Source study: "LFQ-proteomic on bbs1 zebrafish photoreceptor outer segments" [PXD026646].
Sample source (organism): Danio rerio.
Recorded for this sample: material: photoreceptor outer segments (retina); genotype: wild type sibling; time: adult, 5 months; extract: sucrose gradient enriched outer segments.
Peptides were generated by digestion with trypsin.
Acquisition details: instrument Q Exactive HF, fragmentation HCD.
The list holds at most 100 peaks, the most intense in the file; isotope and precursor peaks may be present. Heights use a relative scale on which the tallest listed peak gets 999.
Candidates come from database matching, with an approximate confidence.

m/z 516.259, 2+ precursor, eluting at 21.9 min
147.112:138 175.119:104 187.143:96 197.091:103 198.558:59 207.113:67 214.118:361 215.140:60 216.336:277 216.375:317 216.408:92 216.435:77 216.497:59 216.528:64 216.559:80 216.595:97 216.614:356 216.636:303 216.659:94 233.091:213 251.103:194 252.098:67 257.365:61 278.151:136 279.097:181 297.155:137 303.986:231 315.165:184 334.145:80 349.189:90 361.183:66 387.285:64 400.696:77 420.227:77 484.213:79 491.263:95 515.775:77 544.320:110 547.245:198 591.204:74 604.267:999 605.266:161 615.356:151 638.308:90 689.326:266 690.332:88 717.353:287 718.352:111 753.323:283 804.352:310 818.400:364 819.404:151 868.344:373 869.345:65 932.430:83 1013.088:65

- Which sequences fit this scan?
  VNTLGGEADR [0.99]

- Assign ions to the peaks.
  175.12: y1; 197.09: b2-17; 214.12: b2; 297.16: b3-18; 315.17: b3; 361.18: y3; 400.70: y8-18^2+; 547.25: y5; 604.27: y6; 605.27: y6 isotope; 717.35: y7; 718.35: y7 isotope; 818.40: y8; 819.40: y8 isotope

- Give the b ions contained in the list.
  b2 and b3.

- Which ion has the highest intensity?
  Assignment for m/z 604.267: y6, i.e. the last 6 residues (GGEADR), charge 1+.

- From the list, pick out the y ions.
  y1, y3, y5, y6, y7 and y8.

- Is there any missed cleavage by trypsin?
  Missed cleavages: none.